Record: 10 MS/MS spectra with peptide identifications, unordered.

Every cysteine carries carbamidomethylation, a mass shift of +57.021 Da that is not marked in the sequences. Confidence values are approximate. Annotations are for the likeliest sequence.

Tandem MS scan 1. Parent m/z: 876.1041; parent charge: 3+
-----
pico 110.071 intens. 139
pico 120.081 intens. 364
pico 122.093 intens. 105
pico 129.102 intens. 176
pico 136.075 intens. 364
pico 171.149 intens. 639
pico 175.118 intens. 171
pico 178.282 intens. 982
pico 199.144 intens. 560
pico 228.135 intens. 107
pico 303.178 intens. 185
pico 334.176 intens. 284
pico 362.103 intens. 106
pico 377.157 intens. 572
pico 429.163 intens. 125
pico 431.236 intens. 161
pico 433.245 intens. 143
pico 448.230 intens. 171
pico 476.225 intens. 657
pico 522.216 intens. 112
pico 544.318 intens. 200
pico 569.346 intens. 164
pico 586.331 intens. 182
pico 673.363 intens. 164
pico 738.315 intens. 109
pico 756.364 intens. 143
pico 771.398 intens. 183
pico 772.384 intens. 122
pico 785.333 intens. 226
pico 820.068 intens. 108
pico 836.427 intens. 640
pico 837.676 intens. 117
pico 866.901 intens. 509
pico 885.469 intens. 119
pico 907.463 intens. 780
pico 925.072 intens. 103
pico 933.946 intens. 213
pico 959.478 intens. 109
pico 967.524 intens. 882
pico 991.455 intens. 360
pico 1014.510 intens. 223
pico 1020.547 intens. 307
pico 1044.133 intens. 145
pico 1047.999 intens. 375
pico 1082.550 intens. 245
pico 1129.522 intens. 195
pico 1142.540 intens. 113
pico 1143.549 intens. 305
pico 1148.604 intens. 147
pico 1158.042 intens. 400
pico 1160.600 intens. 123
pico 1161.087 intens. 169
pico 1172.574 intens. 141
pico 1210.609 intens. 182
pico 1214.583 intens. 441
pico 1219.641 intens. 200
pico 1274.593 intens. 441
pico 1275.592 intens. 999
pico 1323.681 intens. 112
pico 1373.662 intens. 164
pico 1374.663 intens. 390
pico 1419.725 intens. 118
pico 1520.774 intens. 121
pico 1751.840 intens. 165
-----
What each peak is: y4+ at 569.346 | y6+ at 771.398 | y8+ at 967.524 | y9+ at 1082.550 | y10+ at 1210.609 | y11+ at 1323.681 | y15+ at 1751.840 | y16++ at 933.946 | y17++ at 991.455 | y18++ at 1047.999 | y19++ at 1129.522 | y20++ at 1158.042 | y21++ at 1214.583 | b2+ at 199.144 | y1-H2O+ at 129.102 | y5-NH3++ at 334.176 | a2+ at 171.149 | internal DPSE at 429.163 | internal VLGY at 433.245 | Imm-F at 120.081 | Imm-Y at 136.075
Putative IDs:
1. VVLGYLDDPSEDIQDPVSDKFFK | 0.99
Chemical formula: C120H180N26O40 | Share of listed intensity explained: 37% | Organism: Homo sapiens

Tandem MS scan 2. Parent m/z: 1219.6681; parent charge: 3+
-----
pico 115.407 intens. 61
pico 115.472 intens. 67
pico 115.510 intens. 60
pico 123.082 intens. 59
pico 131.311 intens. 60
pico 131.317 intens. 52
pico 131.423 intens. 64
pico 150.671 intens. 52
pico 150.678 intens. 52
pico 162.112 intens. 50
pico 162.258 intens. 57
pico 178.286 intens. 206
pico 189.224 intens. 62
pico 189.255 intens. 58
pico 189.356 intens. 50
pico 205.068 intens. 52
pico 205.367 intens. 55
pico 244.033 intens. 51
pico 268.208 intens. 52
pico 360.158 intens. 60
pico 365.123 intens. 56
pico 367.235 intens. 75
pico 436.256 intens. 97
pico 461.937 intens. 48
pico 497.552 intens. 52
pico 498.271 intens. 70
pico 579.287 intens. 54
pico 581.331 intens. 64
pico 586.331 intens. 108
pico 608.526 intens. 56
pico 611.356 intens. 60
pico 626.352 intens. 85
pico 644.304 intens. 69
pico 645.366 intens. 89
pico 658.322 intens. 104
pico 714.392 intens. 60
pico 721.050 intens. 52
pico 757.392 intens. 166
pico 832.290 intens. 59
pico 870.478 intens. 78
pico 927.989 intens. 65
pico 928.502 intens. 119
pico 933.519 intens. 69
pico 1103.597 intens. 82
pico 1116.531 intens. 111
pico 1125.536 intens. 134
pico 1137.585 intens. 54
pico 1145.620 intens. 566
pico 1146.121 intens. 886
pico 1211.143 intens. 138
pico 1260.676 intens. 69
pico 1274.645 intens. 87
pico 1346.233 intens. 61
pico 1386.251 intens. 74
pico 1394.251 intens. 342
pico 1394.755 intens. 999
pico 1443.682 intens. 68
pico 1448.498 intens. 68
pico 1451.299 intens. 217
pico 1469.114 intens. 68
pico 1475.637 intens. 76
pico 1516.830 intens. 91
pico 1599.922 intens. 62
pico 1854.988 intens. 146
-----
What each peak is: y6+ at 645.366 | y12+ at 1274.645 | y17+ at 1854.988 | y17++ at 927.989 | y22++ at 1145.620 | y23++ at 1211.143 | y24++ at 1260.676 | y27++ at 1394.251 | b7+ at 626.352 | b8+ at 757.392 | b9+ at 870.478 | internal DLM at 360.158 | internal PGLV at 367.235 | internal PPAGL at 436.256 | internal PGLVM at 498.271 | y22++ isotope at 1146.121 | y27++ isotope at 1394.755
Putative IDs:
1. LVGGADLMLPGLVMPPAGLPQVQKGDLCAISLVGNR | 0.90
Chemical formula: C161H274N44O46S3 | Share of listed intensity explained: 54% | Organism: Homo sapiens

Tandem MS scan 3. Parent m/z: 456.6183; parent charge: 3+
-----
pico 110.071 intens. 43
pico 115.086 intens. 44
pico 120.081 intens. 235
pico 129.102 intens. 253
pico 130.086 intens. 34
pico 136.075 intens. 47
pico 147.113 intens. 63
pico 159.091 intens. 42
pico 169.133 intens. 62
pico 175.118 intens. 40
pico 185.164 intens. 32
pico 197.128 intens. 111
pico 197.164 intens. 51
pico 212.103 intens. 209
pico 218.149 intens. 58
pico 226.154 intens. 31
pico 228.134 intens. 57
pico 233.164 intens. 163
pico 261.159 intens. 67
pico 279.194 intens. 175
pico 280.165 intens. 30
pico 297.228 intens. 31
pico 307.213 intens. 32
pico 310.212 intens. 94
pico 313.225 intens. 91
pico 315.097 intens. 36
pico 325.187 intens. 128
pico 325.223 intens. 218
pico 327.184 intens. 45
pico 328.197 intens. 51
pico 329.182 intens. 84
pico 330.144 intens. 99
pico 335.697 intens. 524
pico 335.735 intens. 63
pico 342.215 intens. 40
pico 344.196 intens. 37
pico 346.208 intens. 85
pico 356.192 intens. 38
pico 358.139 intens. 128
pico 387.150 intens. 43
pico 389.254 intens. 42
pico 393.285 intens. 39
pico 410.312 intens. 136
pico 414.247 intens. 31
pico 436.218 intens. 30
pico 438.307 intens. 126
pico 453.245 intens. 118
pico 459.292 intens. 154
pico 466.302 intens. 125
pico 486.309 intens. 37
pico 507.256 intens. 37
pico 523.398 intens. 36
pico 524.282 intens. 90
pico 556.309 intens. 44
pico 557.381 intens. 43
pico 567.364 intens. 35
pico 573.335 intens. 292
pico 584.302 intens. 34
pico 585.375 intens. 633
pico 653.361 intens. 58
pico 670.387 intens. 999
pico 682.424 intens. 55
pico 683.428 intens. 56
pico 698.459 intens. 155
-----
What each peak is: y1+ at 147.113 | y2+ at 218.149 | y3+ at 346.208 | y4+ at 459.292 | y5+ at 573.335 | y6+ at 670.387 | y6++ at 335.697 | b2+ at 261.159 | b3+ at 389.254 | b4+ at 486.309 | b5+ at 585.375 | b6+ at 698.459 | y1-H2O+ at 129.102 | y1-NH3+ at 130.086 | y3-H2O+ at 328.197 | y3-NH3+ at 329.182 | y5-NH3+ at 556.309 | y6-NH3+ at 653.361 | y6-NH3++ at 327.184 | b5-H2O+ at 567.364 | a2+ at 233.164 | a5+ at 557.381 | internal PV-CO at 169.133 | internal PV at 197.128 | internal PN at 212.103 | internal KP at 226.154 | internal NI at 228.134 | internal PVI at 310.212 | internal IPN at 325.187 | internal KPV at 325.223 | internal NIQ at 356.192 | internal LKPV at 438.307 | internal PNIQ at 453.245 | internal PNIQA at 524.282 | Imm-F at 120.081
Putative IDs:
1. FLKPVIPNIQAK | 0.99
Chemical formula: C66H110N16O15 | Share of listed intensity explained: 76% | Organism: Homo sapiens

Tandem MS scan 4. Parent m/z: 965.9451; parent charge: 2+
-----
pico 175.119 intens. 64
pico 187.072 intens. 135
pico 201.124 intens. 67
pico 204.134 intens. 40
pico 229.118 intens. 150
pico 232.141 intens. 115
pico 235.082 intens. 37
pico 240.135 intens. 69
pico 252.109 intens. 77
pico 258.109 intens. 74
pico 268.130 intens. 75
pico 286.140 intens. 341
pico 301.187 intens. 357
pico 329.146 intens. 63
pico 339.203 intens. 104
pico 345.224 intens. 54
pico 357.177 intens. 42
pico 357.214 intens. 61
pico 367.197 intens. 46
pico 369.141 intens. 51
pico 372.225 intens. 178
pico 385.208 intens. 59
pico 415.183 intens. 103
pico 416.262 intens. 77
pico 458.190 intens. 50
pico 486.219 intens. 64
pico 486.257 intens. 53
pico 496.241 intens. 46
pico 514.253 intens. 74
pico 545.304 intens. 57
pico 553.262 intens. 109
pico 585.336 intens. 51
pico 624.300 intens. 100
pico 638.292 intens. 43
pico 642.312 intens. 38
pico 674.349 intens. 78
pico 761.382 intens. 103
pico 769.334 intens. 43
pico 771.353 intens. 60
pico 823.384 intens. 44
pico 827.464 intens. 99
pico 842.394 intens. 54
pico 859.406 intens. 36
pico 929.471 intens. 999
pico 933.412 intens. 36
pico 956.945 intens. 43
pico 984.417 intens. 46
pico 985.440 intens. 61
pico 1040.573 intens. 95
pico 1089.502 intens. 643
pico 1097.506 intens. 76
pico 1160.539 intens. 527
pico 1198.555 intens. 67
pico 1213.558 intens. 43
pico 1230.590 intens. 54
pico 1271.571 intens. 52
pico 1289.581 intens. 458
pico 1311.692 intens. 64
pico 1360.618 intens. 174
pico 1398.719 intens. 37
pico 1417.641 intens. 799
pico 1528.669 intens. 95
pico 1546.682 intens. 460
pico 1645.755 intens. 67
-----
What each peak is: y1+ at 175.119 | y2+ at 232.141 | y3+ at 345.224 | y4+ at 416.262 | y5+ at 545.304 | y6+ at 674.349 | y7+ at 761.382 | y9+ at 929.471 | y10+ at 1089.502 | y11+ at 1160.539 | y12+ at 1289.581 | y13+ at 1360.618 | y14+ at 1417.641 | y15+ at 1546.682 | y16+ at 1645.755 | y16++ at 823.384 | b2+ at 187.072 | b3+ at 286.140 | b4+ at 385.208 | b5+ at 514.253 | b7+ at 642.312 | b8+ at 771.353 | b9+ at 842.394 | y12-H2O+ at 1271.571 | y15-H2O+ at 1528.669 | b3-H2O+ at 268.130 | b4-H2O+ at 367.197 | b5-H2O+ at 496.241 | b6-H2O+ at 553.262 | b7-H2O+ at 624.300 | b10-H2O+ at 984.417 | a4+ at 357.214 | a5+ at 486.257 | precursor-H2O++ at 956.945 | internal VE-CO at 201.124 | internal VE at 229.118 | internal EGA at 258.109 | internal GAEA at 329.146 | internal VEGA at 357.177
Putative IDs:
1. EGVVEGAEACPASEEALGR | 0.99
Chemical formula: C78H127N23O32S | Share of listed intensity explained: 77% | Organism: Homo sapiens

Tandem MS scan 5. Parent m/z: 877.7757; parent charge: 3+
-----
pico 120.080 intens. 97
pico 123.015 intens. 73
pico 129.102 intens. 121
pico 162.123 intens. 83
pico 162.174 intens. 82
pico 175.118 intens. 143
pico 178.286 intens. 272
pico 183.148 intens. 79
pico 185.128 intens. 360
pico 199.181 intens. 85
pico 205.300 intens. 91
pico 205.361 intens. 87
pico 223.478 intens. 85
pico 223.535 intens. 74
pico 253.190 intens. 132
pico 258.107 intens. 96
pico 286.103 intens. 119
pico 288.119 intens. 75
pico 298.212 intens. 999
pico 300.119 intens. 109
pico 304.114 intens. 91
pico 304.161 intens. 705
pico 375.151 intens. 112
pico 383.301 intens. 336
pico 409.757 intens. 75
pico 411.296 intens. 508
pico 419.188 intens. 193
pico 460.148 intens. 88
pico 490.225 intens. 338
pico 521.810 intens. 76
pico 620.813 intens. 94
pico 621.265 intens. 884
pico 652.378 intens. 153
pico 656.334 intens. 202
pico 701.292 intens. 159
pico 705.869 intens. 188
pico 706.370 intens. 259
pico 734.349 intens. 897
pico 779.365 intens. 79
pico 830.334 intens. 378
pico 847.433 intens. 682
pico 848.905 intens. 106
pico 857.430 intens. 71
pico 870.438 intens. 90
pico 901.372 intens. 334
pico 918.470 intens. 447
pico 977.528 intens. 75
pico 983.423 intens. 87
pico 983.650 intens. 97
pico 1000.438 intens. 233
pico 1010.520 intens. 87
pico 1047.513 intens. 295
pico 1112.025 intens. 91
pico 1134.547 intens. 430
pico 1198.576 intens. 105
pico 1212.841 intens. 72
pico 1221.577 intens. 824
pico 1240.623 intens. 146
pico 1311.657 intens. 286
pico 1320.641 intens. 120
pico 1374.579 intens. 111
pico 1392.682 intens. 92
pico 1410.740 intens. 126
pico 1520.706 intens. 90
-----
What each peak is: y1+ at 175.118 | y2+ at 304.161 | y3+ at 419.188 | y4+ at 490.225 | y5+ at 621.265 | y6+ at 734.349 | y7+ at 847.433 | y8+ at 918.470 | y9+ at 1047.513 | y10+ at 1134.547 | y11+ at 1221.577 | y12+ at 1320.641 | b2+ at 185.128 | b3+ at 298.212 | b4+ at 411.296 | b8+ at 870.438 | b11+ at 1240.623 | b12+ at 1311.657 | b13+ at 1410.740 | a4+ at 383.301 | internal QE at 258.107 | internal SSE-H2O at 286.103 | internal SEA at 288.119 | internal PSD at 300.119 | internal SSE at 304.114 | internal SSEA at 375.151 | internal PSDC at 460.148 | internal PSDCLQ at 701.292
Putative IDs:
1. LALLPSDCLQEAVSSEALLMADER | 0.99
Chemical formula: C111H187N29O40S2 | Share of listed intensity explained: 68% | Organism: Homo sapiens

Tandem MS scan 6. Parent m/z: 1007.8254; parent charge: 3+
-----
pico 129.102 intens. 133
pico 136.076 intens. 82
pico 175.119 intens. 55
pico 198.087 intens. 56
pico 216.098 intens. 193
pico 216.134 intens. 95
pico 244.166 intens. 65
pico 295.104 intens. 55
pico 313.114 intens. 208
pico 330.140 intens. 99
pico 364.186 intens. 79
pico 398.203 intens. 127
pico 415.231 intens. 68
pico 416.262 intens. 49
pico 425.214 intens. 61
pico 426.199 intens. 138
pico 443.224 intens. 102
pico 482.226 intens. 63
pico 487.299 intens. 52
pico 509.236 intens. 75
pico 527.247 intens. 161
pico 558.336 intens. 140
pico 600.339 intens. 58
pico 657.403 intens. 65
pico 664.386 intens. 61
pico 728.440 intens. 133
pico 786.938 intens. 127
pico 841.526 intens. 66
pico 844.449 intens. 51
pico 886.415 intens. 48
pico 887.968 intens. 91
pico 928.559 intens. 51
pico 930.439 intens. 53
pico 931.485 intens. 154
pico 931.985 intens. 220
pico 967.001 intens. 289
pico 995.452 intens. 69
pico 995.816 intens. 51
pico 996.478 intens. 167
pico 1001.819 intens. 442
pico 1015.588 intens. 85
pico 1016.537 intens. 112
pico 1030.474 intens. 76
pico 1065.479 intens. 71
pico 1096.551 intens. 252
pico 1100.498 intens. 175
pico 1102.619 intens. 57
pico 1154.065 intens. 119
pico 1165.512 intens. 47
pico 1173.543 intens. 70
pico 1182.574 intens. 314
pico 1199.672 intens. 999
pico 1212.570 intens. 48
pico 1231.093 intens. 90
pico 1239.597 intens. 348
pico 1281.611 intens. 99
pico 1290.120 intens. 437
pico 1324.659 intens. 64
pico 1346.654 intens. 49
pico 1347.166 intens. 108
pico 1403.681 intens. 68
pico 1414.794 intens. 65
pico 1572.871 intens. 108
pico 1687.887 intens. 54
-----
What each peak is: y1+ at 175.119 | y3+ at 416.262 | y4+ at 487.299 | y5+ at 558.336 | y6+ at 657.403 | y7+ at 728.440 | y8+ at 841.526 | y9+ at 928.559 | y10+ at 1015.588 | y11+ at 1102.619 | y12+ at 1199.672 | y12++ at 600.339 | y13++ at 664.386 | y14+ at 1414.794 | y16+ at 1572.871 | y16++ at 786.938 | y17+ at 1687.887 | y17++ at 844.449 | y18++ at 887.968 | y19++ at 931.485 | y20++ at 967.001 | y21++ at 1016.537 | y22++ at 1096.551 | y23++ at 1154.065 | y24++ at 1182.574 | y25++ at 1239.597 | y26++ at 1290.120 | y27++ at 1346.654 | y28++ at 1403.681 | b2+ at 216.098 | b3+ at 330.140 | b4+ at 443.224 | y25-NH3++ at 1231.093 | y26-NH3++ at 1281.611 | b2-H2O+ at 198.087 | b3-NH3+ at 313.114 | b4-H2O+ at 425.214 | b4-NH3+ at 426.199 | b5-NH3+ at 527.247 | a4+ at 415.231 | precursor-H2O+++ at 1001.819 | internal SK at 216.134 | y19++ isotope at 931.985 | y27++ isotope at 1347.166
Putative IDs:
1. QSNLTNGDCVASSDGTSKPSSSLAVAAQLR | 0.99
Chemical formula: C121H205N39O49S | Share of listed intensity explained: 80% | Organism: Homo sapiens

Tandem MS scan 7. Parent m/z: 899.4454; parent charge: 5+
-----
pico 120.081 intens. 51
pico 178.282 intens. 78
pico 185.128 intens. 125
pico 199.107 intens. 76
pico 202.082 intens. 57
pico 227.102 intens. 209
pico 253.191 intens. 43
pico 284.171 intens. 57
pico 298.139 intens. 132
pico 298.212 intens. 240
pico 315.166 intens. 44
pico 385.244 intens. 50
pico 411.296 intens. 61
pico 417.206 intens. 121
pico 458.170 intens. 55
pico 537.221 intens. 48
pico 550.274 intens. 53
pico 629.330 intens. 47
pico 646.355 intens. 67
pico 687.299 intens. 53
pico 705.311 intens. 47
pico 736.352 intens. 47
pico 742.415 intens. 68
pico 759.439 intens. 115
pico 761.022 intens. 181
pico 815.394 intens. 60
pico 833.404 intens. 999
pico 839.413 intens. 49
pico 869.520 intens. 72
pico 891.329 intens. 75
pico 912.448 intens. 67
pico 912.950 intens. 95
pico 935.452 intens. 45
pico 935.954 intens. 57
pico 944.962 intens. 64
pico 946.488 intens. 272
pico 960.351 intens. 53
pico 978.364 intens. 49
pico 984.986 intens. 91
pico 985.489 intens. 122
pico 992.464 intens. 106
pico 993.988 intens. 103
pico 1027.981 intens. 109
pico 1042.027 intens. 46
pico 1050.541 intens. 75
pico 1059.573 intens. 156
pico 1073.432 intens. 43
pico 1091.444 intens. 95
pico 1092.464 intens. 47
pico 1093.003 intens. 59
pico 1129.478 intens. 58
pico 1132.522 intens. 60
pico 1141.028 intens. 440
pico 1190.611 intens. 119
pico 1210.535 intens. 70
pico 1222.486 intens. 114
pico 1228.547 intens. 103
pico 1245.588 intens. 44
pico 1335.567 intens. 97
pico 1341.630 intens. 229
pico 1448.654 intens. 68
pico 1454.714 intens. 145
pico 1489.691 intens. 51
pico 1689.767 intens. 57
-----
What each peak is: y2+ at 284.171 | y4+ at 550.274 | y5+ at 736.352 | y6+ at 833.404 | y6++ at 417.206 | y7+ at 946.488 | y8+ at 1059.573 | y9+ at 1190.611 | y15++ at 912.448 | y16++ at 992.464 | y17++ at 1027.981 | y19++ at 1141.028 | y19+++ at 761.022 | y32+++ at 1245.588 | b2+ at 185.128 | b3+ at 298.212 | b4+ at 411.296 | b7+ at 759.439 | b18++ at 993.988 | b19++ at 1050.541 | y6-H2O+ at 815.394 | y19-NH3++ at 1132.522 | b7-NH3+ at 742.415 | b17-H2O++ at 935.452 | b17-NH3++ at 935.954 | b18-H2O++ at 984.986 | b18-NH3++ at 985.489 | b19-NH3++ at 1042.027 | internal PE-CO at 199.107 | internal SN at 202.082 | internal PE at 227.102 | internal PEA at 298.139 | internal LSN at 315.166 | internal AILS at 385.244 | internal PEAC at 458.170 | internal PWHEH at 687.299 | Imm-F at 120.081 | y15++ isotope at 912.950
Putative IDs:
1. LAILSNFPETTSPHEYSVLLPEACFNGDSLMIIPWHEHK | 0.90
Chemical formula: C205H306N50O60S2 | Share of listed intensity explained: 72% | Organism: Homo sapiens

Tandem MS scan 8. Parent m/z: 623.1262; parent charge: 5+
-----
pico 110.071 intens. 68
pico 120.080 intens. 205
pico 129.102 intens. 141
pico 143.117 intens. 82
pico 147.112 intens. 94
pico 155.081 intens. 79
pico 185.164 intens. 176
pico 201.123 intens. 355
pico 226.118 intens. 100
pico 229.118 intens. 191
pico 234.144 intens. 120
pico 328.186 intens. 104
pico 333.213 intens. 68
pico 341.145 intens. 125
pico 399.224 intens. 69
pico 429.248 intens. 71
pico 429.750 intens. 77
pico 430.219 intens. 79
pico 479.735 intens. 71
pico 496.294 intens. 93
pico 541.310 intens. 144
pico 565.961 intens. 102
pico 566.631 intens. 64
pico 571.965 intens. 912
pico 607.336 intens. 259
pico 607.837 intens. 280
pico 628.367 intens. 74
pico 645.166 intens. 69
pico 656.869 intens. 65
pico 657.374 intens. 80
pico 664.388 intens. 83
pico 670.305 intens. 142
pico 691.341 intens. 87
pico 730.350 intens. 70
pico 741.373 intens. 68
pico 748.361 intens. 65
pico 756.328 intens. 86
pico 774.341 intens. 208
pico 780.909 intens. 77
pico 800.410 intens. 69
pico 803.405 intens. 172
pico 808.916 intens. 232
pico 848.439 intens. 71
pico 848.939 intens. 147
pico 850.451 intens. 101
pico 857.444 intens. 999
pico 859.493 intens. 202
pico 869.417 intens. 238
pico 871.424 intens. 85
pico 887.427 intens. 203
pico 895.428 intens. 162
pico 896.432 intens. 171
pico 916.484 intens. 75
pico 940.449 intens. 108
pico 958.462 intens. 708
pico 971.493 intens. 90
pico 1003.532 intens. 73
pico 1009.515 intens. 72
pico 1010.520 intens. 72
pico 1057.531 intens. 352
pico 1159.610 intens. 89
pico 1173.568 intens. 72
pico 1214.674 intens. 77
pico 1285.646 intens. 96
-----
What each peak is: y1+ at 147.112 | y2+ at 234.144 | y3+ at 333.213 | y5+ at 541.310 | y7+ at 803.405 | y8+ at 916.484 | y10+ at 1159.610 | y15++ at 808.916 | y16++ at 857.444 | y16+++ at 571.965 | y18++ at 971.493 | b7+ at 774.341 | b8+ at 887.427 | b9+ at 958.462 | b9++ at 479.735 | b10+ at 1057.531 | b12+ at 1285.646 | y1-H2O+ at 129.102 | y15-NH3++ at 800.410 | y16-H2O++ at 848.439 | b7-H2O+ at 756.328 | b8-H2O+ at 869.417 | b9-H2O+ at 940.449 | internal PG at 155.081 | internal VT at 201.123 | internal PGA at 226.118 | internal ID at 229.118 | internal VID at 328.186 | internal PGAD at 341.145 | internal AVID at 399.224 | Imm-H at 110.071 | Imm-F at 120.080
Putative IDs:
1. SVTHFDSLAVIDIPGADTLDKLFDHAVSK | 0.99
Chemical formula: C140H219N35O45 | Share of listed intensity explained: 66% | Organism: Homo sapiens

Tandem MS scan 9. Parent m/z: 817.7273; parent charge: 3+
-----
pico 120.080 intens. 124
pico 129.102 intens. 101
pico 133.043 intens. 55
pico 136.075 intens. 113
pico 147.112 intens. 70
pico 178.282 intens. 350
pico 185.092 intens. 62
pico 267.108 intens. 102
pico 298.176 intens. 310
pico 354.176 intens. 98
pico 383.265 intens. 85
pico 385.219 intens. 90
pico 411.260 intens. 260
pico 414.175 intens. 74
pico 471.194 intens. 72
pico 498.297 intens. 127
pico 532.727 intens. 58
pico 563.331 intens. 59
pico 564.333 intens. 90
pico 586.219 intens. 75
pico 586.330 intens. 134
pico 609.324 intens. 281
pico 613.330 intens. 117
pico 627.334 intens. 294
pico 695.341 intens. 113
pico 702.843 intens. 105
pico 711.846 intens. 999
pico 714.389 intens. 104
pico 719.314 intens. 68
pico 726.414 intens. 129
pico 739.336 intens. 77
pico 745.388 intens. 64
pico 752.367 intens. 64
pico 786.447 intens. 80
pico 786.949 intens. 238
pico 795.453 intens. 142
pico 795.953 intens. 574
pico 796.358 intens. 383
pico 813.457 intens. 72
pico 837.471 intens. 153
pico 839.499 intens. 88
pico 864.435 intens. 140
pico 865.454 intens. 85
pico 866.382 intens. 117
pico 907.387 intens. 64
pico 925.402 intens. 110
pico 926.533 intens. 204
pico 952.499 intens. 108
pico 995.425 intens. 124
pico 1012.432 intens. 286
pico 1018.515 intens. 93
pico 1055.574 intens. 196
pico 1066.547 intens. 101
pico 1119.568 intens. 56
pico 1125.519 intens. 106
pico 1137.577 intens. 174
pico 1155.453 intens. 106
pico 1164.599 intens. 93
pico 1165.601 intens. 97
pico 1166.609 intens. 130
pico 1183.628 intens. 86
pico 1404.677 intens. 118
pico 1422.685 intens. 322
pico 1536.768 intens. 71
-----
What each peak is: y1+ at 147.112 | y3+ at 385.219 | y4+ at 498.297 | y5+ at 613.330 | y6+ at 726.414 | y7+ at 839.499 | y8+ at 926.533 | y9+ at 1055.574 | y10+ at 1183.628 | b2+ at 267.108 | b3+ at 414.175 | b4+ at 471.194 | b6+ at 719.314 | b7+ at 866.382 | b8+ at 995.425 | b9+ at 1155.453 | y1-H2O+ at 129.102 | y10-NH3+ at 1166.609 | Imm-F at 120.080 | Imm-C(cam) at 133.043
Putative IDs:
1. EHFGTFFECLQESLLDLHTK | 0.99
Chemical formula: C111H163N27O34S | Share of listed intensity explained: 23% | Organism: Homo sapiens

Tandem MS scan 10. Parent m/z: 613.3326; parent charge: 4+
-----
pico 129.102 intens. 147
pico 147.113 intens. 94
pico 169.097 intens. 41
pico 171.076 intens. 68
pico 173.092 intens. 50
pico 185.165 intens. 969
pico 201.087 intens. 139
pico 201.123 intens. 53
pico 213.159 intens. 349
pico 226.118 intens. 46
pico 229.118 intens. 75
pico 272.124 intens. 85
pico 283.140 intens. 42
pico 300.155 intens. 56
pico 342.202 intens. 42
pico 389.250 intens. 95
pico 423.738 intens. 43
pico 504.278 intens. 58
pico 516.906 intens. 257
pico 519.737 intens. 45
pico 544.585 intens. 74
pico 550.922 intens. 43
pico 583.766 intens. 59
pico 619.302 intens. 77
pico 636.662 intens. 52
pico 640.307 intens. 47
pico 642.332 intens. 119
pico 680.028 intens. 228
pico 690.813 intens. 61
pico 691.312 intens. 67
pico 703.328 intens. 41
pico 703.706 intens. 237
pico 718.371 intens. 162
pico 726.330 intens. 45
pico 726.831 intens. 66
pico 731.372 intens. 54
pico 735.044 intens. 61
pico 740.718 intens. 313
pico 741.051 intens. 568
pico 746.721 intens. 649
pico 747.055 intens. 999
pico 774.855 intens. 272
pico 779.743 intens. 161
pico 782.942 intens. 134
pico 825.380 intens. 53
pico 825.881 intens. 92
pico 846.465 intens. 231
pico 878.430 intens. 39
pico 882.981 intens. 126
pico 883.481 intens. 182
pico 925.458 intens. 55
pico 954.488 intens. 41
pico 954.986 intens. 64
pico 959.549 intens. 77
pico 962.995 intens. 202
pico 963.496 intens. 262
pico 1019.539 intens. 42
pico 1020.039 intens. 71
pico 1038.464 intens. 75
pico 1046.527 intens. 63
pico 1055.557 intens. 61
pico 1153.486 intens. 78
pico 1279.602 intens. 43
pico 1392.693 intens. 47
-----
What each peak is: y1+ at 147.113 | y3+ at 389.250 | y4+ at 504.278 | y5+ at 619.302 | y6+ at 718.371 | y7+ at 846.465 | y7++ at 423.738 | y8+ at 959.549 | y13++ at 782.942 | y15++ at 882.981 | y16++ at 962.995 | y16+++ at 642.332 | y17++ at 1019.539 | y17+++ at 680.028 | y18+++ at 703.706 | y19+++ at 746.721 | y20+++ at 779.743 | b2+ at 213.159 | b3+ at 342.202 | y1-H2O+ at 129.102 | y16-NH3++ at 954.488 | a2+ at 185.165 | internal EA-CO at 173.092 | internal EA at 201.087 | internal VE-CO at 201.123 | internal VE at 229.118 | internal VEA at 300.155 | y19+++ isotope at 747.055 | y15++ isotope at 883.481 | y16-NH3++ isotope at 954.986 | y16++ isotope at 963.496 | y17++ isotope at 1020.039
Putative IDs:
1. LVEALCAEHQINLIKVDDNKK | 0.99
Chemical formula: C106H180N30O34S | Share of listed intensity explained: 67% | Organism: Homo sapiens

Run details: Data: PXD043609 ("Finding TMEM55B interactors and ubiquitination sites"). In terms of species, the sample is from Homo sapiens. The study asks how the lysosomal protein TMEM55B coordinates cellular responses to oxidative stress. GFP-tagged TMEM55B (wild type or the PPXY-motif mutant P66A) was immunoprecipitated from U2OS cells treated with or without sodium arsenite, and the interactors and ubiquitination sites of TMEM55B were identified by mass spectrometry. Proteolysis: trypsin. The instrument was Orbitrap Fusion Lumos, and the fragmentation method was HCD.